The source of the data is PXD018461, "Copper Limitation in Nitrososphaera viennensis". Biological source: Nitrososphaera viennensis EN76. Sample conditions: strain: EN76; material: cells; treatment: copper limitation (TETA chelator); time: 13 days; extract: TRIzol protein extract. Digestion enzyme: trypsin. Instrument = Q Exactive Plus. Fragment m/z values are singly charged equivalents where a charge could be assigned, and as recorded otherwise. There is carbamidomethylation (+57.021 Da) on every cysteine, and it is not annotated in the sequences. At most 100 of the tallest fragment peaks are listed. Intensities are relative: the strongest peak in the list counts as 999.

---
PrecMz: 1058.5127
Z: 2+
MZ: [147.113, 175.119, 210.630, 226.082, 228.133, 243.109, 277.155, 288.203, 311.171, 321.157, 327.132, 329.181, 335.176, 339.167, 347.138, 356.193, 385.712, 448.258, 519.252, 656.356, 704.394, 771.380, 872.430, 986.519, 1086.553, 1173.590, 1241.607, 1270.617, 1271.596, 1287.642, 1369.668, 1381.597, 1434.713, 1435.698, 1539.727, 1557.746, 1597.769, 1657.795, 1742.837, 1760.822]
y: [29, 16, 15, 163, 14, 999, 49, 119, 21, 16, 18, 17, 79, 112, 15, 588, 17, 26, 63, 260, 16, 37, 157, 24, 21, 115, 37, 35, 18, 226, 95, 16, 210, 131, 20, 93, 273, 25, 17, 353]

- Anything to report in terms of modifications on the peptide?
  Modifications to report: none.

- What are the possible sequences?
  NQIYYFNSTITDHALGMK [very high, 99%]

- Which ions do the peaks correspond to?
  y1 (147.11); y3 (335.18); y4 (448.26); y6 (656.36); y7 (771.38); y8 (872.43); y10 (1086.55); y11 (1173.59); y12 (1287.64); y13 (1434.71); y14 (1597.77); y15 (1760.82); b2 (243.11); b3 (356.19); b4 (519.25); y12-NH3 (1270.62); y15-H2O (1742.84); b2-NH3 (226.08); b3-NH3 (339.17); int. IY (277.16); int. YY (327.13)

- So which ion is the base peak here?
  For m/z 243.109, the assignment is b2: the first 2 residues (NQ), charge 1+.